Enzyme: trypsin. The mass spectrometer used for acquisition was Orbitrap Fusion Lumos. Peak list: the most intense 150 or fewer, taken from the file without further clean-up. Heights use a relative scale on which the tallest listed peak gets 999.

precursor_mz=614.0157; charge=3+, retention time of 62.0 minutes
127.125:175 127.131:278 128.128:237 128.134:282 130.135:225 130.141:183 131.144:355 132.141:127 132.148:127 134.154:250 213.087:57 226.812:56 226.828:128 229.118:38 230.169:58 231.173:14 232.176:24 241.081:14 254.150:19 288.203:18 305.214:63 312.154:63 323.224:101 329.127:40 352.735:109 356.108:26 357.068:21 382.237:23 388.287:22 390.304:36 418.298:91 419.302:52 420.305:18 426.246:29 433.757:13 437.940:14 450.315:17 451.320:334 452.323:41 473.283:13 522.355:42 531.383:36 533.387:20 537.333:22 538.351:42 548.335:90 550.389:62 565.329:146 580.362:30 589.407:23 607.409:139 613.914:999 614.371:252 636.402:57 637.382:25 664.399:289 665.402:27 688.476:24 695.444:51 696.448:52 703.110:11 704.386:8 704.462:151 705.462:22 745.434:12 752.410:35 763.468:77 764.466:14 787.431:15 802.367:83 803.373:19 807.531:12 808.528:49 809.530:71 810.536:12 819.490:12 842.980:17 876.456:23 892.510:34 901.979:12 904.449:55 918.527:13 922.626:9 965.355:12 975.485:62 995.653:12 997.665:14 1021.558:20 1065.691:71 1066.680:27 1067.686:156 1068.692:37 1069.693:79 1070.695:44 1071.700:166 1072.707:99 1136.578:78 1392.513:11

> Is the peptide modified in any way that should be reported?
Yes. On the peptide: a TMTpro tag on the N-terminus and a TMTpro tag on K11.

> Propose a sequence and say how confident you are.
(tmtpro)-PYVVEEDPGVK(tmtpro) - 99%

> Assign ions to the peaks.
* 451.320 = y1
* 550.389 = y2
* 607.409 = y3
* 704.462 = y4
* 352.735 = y4++
* 819.490 = y5
* 565.329 = b2
* 664.399 = b3
* 763.468 = b4
* 892.510 = b5
* 1021.558 = b6
* 1136.578 = b7
* 537.333 = a2
* 636.402 = a3
* 254.150 = int. PGV
* 305.214 = cleaved tag
* 127.125 = reporter
* 127.131 = reporter
* 128.128 = reporter
* 128.134 = reporter
* 130.135 = reporter
* 130.141 = reporter
* 131.144 = reporter
* 132.141 = reporter
* 132.148 = reporter
* 134.154 = reporter
* 452.323 = y1 13C
* 665.402 = b3 13C
* 705.462 = y4 13C
* 764.466 = b4 13C

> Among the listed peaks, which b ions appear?
b2, b3, b4, b5, b6 and b7.